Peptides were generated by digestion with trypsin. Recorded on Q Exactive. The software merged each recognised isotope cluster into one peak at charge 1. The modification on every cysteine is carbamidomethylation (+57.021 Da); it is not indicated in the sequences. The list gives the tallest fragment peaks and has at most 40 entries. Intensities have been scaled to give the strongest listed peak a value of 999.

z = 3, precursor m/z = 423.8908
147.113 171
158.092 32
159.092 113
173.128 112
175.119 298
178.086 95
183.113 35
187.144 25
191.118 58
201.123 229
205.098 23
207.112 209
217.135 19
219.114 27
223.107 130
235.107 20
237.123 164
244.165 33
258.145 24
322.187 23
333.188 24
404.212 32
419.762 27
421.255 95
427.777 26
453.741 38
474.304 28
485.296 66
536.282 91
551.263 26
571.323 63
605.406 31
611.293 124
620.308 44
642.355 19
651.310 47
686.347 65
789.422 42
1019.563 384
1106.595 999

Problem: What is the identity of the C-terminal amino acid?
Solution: Arginine (R)

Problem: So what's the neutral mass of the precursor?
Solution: 1268.651 Da. Working: subtract the proton mass 1.00728 from the m/z, then multiply by 3.

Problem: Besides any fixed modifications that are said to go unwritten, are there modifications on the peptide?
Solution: Yes, it carries deamidation on N6.

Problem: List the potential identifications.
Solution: YSLVRN[+0.9840]DFVR
Estimated probability: 0.99

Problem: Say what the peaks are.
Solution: y1 at 175.119, y3 at 421.255, y4 at 536.282, y5 at 651.310, y6++ at 404.212, y7++ at 453.741, y8 at 1019.563, y9 at 1106.595, y1-NH3 at 158.092, a2 at 223.107, internal SL-CO at 173.128, internal SL-H2O at 183.113, internal SL at 201.123

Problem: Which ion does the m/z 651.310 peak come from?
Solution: m/z 651.310, ion y5, the last 5 residues (NDFVR), charge 1+.

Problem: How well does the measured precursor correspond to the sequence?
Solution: Theory gives m/z 423.8911; the error is then -0.6 ppm.